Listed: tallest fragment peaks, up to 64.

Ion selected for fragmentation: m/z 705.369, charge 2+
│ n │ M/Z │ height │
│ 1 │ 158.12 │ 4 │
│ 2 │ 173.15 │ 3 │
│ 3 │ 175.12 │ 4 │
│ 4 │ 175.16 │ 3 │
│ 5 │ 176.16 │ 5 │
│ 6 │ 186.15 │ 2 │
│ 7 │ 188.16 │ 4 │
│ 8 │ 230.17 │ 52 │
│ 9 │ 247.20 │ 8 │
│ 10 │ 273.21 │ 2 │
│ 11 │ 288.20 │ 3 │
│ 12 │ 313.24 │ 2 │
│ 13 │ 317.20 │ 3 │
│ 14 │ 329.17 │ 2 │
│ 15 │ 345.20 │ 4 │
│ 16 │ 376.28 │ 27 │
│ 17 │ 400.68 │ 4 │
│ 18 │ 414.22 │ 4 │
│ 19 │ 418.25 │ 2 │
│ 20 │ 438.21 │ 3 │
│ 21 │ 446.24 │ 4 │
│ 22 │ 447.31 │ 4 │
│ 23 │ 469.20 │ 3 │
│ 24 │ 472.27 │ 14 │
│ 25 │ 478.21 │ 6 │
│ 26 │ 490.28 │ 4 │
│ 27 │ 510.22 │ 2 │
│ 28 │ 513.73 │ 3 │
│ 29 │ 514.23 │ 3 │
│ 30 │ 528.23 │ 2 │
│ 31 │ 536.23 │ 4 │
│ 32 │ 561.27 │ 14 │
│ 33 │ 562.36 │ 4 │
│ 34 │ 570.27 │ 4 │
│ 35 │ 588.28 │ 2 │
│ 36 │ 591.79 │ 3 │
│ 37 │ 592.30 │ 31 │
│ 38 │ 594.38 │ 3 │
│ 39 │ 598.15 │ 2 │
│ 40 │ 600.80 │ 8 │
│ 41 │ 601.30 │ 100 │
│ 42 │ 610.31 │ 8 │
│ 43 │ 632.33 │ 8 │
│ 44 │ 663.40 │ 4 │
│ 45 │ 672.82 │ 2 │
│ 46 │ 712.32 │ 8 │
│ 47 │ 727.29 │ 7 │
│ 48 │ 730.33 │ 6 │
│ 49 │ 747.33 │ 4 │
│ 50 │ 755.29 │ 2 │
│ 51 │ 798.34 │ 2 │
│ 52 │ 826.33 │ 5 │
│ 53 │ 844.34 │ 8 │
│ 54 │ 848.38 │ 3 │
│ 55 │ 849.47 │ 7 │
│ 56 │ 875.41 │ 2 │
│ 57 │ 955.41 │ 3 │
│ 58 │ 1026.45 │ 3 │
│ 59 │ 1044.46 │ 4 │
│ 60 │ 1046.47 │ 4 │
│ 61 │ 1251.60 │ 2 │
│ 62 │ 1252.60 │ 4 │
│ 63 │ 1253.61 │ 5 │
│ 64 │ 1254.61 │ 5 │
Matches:
1. (+229.16)-SEN(+0.98)GETWK(+229.16): 99%
Mods: a TMT 6/10/11-plex tag on the N-terminus, deamidation on N3 and a TMT 6/10/11-plex tag on K8; Molecular formula: C56[13C]8H98N12[15N]2O21; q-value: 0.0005; From protein: Ankyrin-3 (Ank3, G5E8K5); Neutral mass: 1408.723 Da; Residues the ladder does not order: G4-E5
Ions assigned: 230.17 (tag ion), 317.20 (b1), 376.28 (y1), 418.25 (a2), 446.24 (b2), 561.27 (b3), 562.36 (y2), 663.40 (y3), 747.33 (b5), 848.38 (b6), 849.47 (y5)

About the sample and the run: Sample species: Mus musculus. Conditions of this sample: strain: C57BL/6 background; material: tibialis anterior muscle; health: mixed: healthy and Duchenne muscular dystrophy models; time: 16 weeks of age; multiplexed genotypes: wild type, mdx, mdx52 (3 mice each); fraction: IEF fraction 24. The digest was prepared with trypsin. The instrument was Q Exactive, and the fragmentation method was HCD.